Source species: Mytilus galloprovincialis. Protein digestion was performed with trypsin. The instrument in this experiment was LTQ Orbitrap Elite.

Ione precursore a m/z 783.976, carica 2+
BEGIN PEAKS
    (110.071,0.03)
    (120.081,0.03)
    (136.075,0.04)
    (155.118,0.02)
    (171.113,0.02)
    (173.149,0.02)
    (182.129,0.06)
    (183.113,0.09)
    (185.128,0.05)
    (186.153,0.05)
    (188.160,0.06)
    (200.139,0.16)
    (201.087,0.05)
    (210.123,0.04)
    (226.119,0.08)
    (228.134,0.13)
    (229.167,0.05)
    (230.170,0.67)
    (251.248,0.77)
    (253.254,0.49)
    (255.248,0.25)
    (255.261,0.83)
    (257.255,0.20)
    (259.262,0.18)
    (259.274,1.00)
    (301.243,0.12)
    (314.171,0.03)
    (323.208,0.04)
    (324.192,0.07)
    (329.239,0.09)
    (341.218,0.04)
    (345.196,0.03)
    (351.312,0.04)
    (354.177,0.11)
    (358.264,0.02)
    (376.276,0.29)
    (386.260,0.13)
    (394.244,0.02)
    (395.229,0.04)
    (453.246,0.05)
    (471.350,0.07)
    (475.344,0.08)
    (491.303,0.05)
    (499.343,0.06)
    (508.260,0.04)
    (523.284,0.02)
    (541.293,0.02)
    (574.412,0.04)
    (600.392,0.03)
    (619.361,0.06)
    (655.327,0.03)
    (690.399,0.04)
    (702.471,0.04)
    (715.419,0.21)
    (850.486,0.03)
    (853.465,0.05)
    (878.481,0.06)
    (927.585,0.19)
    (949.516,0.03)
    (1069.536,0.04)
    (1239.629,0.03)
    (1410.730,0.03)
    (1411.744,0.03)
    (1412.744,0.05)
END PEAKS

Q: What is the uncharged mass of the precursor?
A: M = (m/z − 1.00728) × 2 = 1565.937 Da.

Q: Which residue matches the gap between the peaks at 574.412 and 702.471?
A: Gap of 128.059 observed, consistent with residue mass 128.059 for glutamine (Q).

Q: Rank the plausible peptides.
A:
1) QVLAEVPQQVVK(tmt), probability 99%

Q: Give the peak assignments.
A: a2 at 200.139; b2-H2O at 210.123; b2 at 228.134; cleaved tag at 230.170; b3-H2O at 323.208; b3-NH3 at 324.192; b3 at 341.218; y1-H2O at 358.264; y1 at 376.276; b4-H2O at 394.244; b4-NH3 at 395.229; y2 at 475.344; b5-H2O at 523.284; b5 at 541.293; y3 at 574.412; y4 at 702.471; y6 at 927.585

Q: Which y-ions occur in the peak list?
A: y1, y2, y3, y4 and y6.

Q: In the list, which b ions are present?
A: b2, b3 and b5.

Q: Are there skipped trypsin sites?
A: Count: 0.